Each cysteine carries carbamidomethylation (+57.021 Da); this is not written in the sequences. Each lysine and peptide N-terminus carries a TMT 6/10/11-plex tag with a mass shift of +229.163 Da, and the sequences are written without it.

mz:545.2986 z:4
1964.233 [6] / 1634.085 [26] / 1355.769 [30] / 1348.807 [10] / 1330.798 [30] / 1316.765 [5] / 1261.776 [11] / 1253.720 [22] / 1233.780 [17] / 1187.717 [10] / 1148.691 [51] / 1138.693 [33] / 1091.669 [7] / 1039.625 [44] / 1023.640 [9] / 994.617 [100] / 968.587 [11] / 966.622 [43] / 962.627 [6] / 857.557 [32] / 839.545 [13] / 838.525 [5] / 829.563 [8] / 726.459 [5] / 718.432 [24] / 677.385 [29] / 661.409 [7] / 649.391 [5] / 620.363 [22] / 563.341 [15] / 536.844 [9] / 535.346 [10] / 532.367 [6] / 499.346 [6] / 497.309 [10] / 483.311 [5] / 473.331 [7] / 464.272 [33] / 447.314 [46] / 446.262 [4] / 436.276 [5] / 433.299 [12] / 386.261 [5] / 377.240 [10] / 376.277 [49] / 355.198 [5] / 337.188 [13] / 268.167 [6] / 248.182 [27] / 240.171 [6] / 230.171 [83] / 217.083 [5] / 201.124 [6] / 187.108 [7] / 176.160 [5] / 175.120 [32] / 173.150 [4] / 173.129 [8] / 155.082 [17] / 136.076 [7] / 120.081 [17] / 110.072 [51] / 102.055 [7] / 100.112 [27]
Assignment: FSVGGM[+15.9949]TDVAEIKGHR
Conf.: 99%
Other candidates: none found
Modified residues: oxidation on M6 | Theoretical neutral mass: 2177.1669 Da | Intensity explained: 38% | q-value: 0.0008 | Protein match: Lon protease homolog, mitochondrial (LONP1, P36776) | Position in protein: 547-562 | Protein's organism: Homo sapiens | Observed mass: 2177.165 Da | Residues whose order the peaks leave open: M6-T7, K13-H15
Annotation: 230.171: tag ion, 110.072: imm H, 1039.625: y7, 1138.693: y8, 464.272: b2, 175.120: y1, 677.385: b5, 620.363: b4, 1253.720: y9, 120.081: imm F, 563.341: b3, 839.545: y5, 968.587: y6, 377.240: b1, 535.346: a3, 102.055: imm E, 436.276: a2, 726.459: y4, 649.391: a5, 446.262: b2-H2O

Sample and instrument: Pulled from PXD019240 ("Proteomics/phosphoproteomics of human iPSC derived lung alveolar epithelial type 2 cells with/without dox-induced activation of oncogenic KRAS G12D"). organism=Homo sapiens. Sample details: strain: iPSC line with NKX2-1 GFP and SFTPC tdTomato reporters; material: iPSC-derived alveolar epithelial type 2 cells; genotype: doxycycline-inducible KRAS G12D in AAVS1; extract: whole proteome; tmt mix: doxycycline vs vehicle. Digestion protease: trypsin. Instrument | Q Exactive HF-X. Multiply charged fragments may be listed at their singly charged m/z, since the data were charge-deconvoluted.